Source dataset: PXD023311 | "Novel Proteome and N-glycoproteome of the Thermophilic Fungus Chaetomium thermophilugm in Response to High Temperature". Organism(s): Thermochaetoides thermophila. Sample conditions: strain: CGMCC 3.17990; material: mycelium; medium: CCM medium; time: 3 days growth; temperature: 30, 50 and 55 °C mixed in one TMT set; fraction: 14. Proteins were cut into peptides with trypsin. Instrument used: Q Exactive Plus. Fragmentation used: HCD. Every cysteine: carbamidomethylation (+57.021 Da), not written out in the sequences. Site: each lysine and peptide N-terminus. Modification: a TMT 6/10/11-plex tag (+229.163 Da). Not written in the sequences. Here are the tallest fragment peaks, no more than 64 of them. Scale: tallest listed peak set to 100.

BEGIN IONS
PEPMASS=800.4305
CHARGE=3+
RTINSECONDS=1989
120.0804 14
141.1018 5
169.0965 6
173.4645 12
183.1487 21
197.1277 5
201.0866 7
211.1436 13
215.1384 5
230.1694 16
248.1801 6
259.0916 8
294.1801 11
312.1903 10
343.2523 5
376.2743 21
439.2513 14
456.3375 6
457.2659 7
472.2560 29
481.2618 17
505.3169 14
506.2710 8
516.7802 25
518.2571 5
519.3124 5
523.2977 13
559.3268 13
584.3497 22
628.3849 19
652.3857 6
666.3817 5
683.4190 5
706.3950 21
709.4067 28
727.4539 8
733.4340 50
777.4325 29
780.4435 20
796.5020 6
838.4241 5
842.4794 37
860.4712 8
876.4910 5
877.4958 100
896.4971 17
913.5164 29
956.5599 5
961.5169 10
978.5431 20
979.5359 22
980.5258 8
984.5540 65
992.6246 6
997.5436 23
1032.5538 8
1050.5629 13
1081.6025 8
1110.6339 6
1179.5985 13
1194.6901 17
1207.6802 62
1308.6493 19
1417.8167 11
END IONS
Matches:
#1 ESIFATTAEELTPAGFEK - 99%
PTMs: only the fixed ones
Molecular formula: C103[13C]8H173N21[15N]2O35
Backbone bonds with an ion: 14 of 17
Source protein: Twinfilin (CTHT_0021560, G0S3K3)
Ions assigned:
120.0804: immonium F
230.1694: tag ion
294.1801: internal-LTP-18
312.1903: internal-LTP
376.2743: y1
439.2513: y6^2+
481.2618: y7-17^2+
505.3169: y2
559.3268: b3
652.3857: y3
706.3950: b4
709.4067: y4
777.4325: b5
780.4435: y5
860.4712: b6-18
877.4958: y6
961.5169: b7-18
978.5431: y7
979.5359: b7
1032.5538: b8-18
1050.5629: b8
1179.5985: b9
1308.6493: b10
Likely interfering peptide: LIGDVDAAPIPLTYPIPPGPR (3+, m/z 801.13): b2 456.3375, y5 523.2977, b4 628.3849, b5 727.4539, y7 733.4340, b6 842.4794, y8 896.4971, b7 913.5164, b8 984.5540, y9 997.5436, b9 1081.6025, y10 1110.6339, b10 1194.6901, y11 1207.6802, y13 1417.8167